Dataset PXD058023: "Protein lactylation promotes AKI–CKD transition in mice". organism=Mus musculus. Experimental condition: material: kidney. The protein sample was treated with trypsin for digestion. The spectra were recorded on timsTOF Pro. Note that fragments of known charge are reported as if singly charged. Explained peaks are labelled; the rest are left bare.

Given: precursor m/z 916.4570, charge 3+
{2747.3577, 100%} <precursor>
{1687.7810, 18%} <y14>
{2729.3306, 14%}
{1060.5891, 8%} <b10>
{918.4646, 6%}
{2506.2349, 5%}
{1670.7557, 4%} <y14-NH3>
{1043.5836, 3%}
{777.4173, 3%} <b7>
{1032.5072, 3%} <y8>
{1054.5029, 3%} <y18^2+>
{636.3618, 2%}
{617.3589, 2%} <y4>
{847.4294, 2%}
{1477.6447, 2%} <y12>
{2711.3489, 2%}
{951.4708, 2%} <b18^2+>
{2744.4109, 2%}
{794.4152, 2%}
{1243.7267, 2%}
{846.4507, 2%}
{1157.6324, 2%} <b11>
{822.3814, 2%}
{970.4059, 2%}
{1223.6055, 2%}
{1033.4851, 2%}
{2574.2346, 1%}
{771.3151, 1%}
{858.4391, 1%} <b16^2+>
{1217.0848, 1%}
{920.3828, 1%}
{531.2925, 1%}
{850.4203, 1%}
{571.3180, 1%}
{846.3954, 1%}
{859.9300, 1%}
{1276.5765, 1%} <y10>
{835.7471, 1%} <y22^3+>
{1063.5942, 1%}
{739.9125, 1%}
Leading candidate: EIGNLLHPSVPISNDEDADNK(+86.04)VER (0.40)
Precursor neutral mass: 2746.349 Da